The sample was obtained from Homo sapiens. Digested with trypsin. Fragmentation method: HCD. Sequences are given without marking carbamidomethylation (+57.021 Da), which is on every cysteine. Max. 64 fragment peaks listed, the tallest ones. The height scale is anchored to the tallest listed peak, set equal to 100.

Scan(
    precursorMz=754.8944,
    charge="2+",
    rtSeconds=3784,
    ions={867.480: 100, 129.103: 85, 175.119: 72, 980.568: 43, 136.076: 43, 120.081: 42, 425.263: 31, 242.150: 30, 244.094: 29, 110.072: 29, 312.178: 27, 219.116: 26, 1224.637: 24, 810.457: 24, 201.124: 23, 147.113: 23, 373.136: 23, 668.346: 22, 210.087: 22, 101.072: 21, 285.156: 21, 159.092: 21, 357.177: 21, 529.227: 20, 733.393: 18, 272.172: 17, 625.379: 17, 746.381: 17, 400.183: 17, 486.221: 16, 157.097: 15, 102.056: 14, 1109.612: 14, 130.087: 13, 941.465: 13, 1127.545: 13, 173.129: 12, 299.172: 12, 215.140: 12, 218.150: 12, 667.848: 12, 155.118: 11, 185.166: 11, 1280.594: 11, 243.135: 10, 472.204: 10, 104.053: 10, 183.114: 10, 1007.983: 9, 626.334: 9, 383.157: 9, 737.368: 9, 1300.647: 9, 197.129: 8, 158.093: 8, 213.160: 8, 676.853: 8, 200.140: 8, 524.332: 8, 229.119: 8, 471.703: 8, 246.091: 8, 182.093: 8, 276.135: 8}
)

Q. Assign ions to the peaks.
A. y8 867.480; a1 129.103; y1 175.119; y9 980.568; y3 425.263; QD internal 244.094; immonium H 110.072; y2 312.178; y11 1224.637; y7 810.457; TV internal 201.124; QDE internal 373.136; y12-NH3++ 668.346; immonium Q 101.072; b2 285.156; ELGG internal 357.177; b4 529.227; y5 625.379; parent-NH3++ 746.381; b3 400.183; QDEL internal 486.221; b1 157.097; immonium E 102.056; y10 1109.612; TV-CO internal 173.129; EL-CO internal 215.140; b12++ 667.848; VL-CO internal 185.166; EL internal 243.135; TV-H2O internal 183.114; b3-NH3 383.157; y1-NH3 158.093; VL internal 213.160; y12++ 676.853; y4 524.332

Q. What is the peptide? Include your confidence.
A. [Carbamyl]-LQDELGGQTVLHR (99%)